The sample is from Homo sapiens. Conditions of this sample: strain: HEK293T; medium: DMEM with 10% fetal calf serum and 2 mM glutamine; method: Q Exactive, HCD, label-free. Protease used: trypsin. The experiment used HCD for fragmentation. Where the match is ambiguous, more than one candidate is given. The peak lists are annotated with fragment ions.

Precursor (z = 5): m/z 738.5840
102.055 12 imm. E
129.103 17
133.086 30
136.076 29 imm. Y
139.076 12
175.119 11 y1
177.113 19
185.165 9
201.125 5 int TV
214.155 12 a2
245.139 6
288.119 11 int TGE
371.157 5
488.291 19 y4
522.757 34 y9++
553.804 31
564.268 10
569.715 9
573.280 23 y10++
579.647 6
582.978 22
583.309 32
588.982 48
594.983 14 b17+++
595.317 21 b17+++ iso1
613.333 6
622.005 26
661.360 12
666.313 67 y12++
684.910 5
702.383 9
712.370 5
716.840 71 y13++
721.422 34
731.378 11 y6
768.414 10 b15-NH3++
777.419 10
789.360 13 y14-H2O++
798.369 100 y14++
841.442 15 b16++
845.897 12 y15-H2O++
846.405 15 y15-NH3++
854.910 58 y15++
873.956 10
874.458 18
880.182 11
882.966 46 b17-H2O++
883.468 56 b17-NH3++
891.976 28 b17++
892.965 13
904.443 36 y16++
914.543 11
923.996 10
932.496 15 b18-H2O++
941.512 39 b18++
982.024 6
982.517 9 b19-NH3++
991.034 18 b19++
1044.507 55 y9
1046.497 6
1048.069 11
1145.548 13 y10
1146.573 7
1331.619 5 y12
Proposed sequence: QIGKQEGGPFKAPTIETVVLYTGETPSEQDQGKR [90%]
Modifications: none
Formula: C161H258N44O55
Calculated mass: 3687.8744 Da
Intensity explained: 66%
Bond coverage: 12 of 33
Protein match: Large ribosomal subunit protein bL32m (MRPL32, Q9BYC8)
Observed mass: 3687.884 Da